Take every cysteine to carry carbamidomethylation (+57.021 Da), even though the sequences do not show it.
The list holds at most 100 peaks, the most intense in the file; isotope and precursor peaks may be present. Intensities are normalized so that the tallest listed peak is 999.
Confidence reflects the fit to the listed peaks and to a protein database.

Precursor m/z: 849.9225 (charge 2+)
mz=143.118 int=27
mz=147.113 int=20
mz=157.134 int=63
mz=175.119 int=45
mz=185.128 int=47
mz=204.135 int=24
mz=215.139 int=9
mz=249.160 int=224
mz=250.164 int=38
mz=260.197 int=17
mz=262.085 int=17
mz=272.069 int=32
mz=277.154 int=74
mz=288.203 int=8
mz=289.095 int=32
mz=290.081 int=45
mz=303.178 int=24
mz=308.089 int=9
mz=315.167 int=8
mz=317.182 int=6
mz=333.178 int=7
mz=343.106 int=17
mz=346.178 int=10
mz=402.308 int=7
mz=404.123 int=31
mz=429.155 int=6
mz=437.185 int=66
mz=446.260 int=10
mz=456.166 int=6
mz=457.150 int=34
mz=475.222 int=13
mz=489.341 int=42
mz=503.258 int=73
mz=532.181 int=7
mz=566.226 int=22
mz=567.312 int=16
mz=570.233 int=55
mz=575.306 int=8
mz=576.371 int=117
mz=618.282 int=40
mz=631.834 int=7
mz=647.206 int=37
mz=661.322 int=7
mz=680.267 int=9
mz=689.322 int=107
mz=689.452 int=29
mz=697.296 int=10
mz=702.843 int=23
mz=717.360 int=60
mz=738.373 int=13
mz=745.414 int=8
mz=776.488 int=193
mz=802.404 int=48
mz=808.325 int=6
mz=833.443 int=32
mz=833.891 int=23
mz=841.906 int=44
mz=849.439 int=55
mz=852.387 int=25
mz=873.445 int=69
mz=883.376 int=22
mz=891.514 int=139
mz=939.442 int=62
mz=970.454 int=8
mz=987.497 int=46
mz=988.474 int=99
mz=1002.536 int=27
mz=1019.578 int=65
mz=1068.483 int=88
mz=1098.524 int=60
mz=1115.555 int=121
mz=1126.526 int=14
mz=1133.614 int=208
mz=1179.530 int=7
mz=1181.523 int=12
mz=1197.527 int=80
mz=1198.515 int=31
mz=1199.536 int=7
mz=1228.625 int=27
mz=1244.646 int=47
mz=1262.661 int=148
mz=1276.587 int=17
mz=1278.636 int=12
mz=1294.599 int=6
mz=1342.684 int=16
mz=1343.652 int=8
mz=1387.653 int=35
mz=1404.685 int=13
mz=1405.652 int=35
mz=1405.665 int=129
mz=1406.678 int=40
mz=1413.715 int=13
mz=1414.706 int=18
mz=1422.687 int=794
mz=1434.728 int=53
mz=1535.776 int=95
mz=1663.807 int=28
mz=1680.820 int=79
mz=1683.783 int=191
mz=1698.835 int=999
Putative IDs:
1. YICENQDSISSK[Methyl]LK (prob. 0.85)
Molecular formula: C72H119N19O26S | Monoisotopic mass: 1697.8294 Da | Precursor error: +0.6 ppm | Cleavages seen: 13 of 13 | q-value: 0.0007 | From protein: Albumin (ALB, P02768) | Protein positions: 287-300 | Organism: Homo sapiens | Measured neutral mass: 1697.830 Da
Matched peaks: 147.113 y1, 249.160 a2, 250.164 a2 13C, 260.197 y2, 262.085 internal-CE-CO, 272.069 internal-CE-H2O, 277.154 b2, 290.081 internal-CE, 317.182 internal-SSK[Methyl], 402.308 y3, 404.123 internal-CEN, 437.185 b3, 446.260 y8++, 489.341 y4, 532.181 internal-CENQ, 566.226 b4, 567.312 y10++, 576.371 y5, 631.834 y11++, 680.267 b5, 689.452 y6, 702.843 y12-H2O++, 776.488 y7, 808.325 b6, 891.514 y8, 1019.578 y9, 1133.614 y10, 1244.646 y11-H2O, 1262.661 y11, 1404.685 y12-H2O, 1405.665 y12-NH3, 1406.678 y12-NH3 13C, 1422.687 y12, 1535.776 y13, 1698.835 p

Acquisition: Taxon: Homo sapiens. The sample: material: kidney glomeruli (laser-microdissected, FFPE biopsy); clinical group: primary focal segmental glomerulosclerosis. The proteins had been digested by trypsin. The spectra were recorded on Q Exactive.